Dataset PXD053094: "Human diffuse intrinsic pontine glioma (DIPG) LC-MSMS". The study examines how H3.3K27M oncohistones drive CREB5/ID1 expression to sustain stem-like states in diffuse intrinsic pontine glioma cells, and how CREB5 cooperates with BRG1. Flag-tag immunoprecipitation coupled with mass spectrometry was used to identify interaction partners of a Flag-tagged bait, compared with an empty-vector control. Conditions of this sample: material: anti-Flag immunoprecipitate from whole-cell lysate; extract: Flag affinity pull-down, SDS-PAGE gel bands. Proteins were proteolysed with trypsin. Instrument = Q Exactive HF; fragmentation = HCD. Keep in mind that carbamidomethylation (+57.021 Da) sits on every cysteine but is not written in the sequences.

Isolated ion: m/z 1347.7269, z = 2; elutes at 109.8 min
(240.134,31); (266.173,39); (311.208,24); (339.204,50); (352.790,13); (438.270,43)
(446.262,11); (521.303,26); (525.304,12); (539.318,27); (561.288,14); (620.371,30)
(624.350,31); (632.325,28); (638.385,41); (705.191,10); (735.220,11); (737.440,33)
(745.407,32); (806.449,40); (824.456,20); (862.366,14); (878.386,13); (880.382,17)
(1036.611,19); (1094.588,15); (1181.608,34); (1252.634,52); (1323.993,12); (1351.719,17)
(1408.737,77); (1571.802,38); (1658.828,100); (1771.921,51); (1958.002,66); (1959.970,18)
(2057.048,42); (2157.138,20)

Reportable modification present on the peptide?
The answer is no.

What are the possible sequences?
1. SLVPAAVVWLSYGVASSYVLADAIDK [0.99]

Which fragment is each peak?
{"1658.828": "y16", "1408.737": "y14", "1958.002": "y18", "1252.634": "y12", "1771.921": "y17", "339.204": "int(VPAA)", "438.270": "int(PAAVV)", "2057.048": "y19", "638.385": "b7", "1571.802": "y15", "1181.608": "y11", "745.407": "y7", "624.350": "int(PAAVVW)", "240.134": "int(PAA)", "620.371": "b7-H2O", "632.325": "y6", "539.318": "b6", "521.303": "b6-H2O", "1036.611": "b10", "1351.719": "y13", "1094.588": "y10", "561.288": "y5", "446.262": "y4"}

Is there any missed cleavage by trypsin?
No site was missed.